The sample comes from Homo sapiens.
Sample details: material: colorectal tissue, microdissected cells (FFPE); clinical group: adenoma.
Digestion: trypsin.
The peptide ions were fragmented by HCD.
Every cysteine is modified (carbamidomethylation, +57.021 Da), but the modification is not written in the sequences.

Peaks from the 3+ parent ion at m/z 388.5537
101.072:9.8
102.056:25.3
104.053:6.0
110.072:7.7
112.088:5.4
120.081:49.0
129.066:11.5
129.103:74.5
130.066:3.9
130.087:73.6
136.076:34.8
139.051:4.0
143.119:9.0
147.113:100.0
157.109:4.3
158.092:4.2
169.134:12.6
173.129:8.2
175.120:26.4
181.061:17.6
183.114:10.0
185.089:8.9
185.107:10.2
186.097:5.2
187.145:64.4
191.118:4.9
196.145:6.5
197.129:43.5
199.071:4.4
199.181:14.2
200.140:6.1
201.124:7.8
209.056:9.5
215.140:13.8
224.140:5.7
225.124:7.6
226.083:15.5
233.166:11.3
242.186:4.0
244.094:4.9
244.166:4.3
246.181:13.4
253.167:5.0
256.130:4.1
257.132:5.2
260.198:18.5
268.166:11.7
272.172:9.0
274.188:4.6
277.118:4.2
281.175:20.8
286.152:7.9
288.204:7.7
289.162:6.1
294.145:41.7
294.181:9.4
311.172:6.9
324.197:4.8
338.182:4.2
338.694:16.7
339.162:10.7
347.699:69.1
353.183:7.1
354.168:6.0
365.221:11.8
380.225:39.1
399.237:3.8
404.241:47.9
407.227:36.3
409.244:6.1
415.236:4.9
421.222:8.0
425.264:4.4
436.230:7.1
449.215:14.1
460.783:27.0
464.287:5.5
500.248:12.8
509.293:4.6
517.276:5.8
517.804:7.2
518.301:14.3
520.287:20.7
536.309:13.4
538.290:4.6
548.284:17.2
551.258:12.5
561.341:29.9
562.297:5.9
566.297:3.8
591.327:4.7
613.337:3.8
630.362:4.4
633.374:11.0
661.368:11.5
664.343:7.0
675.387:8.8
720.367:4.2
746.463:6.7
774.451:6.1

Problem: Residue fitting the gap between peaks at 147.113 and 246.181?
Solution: Gap of 99.068 observed, consistent with residue mass 99.068 for valine (V).

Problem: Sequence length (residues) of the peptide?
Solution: Residues: 9.

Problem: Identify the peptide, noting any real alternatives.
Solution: ENLIREYVK
Confidence in the match: high
Not ruled out: n/a

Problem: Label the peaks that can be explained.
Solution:
| m/z | ion |
|---|---|
| 147.113 | y1 |
| 246.181 | y2 |
| 409.244 | y3 |
| 538.290 | y4 |
| 347.699 | y5²⁺ |
| 404.241 | y6²⁺ |
| 460.783 | y7²⁺ |
| 517.804 | y8²⁺ |
| 244.094 | b2 |
| 129.103 | y1-H2O |
| 130.087 | y1-NH3 |
| 338.694 | y5-H2O²⁺ |
| 509.293 | y8-NH3²⁺ |
| 226.083 | b2-H2O |
| 102.056 | a1 |
| 399.237 | int(IRE) |
| 449.215 | int(REY) |
| 548.284 | int(REYV) |
| 562.297 | int(IREY) |
| 112.088 | imm(R-NH3) |
| 136.076 | imm(Y) |